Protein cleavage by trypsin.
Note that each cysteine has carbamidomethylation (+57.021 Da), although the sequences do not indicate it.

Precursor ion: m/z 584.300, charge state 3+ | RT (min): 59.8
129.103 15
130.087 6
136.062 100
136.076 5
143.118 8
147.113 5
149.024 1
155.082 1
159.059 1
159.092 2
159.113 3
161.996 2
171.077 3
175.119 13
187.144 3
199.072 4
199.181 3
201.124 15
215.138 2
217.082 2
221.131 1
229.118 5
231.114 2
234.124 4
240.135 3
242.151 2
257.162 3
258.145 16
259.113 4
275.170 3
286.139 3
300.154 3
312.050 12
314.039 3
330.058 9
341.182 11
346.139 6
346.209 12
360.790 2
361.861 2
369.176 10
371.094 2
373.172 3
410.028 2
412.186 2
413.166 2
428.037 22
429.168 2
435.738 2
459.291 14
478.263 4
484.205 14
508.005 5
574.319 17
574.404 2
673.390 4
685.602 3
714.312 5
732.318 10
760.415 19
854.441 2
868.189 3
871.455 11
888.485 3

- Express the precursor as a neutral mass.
  Applying (m/z − 1.00728) × 3 yields 1749.878 Da.

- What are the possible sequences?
    ESGLDFTLQSVDLAQK	confident

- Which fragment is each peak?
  {"147.113": "y1+", "275.170": "y2+", "346.209": "y3+", "459.291": "y4+", "574.319": "y5+", "673.390": "y6+", "760.415": "y7+", "888.485": "y8+", "217.082": "b2+", "129.103": "y1-H2O+", "130.087": "y1-NH3+", "257.162": "y2-H2O+", "258.145": "y2-NH3+", "871.455": "y8-NH3+", "435.738": "y8-H2O++", "199.072": "b2-H2O+", "369.176": "b4-H2O+", "484.205": "b5-H2O+", "732.318": "b7-H2O+", "286.139": "int GLD", "300.154": "int DLA", "373.172": "int SGLD"}

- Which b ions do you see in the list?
  b2.

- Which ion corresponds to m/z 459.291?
  m/z 459.291 represents y4+, namely the last 4 residues (LAQK), charge 1+.

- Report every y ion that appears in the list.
  y1, y2, y3, y4, y5, y6, y7 and y8.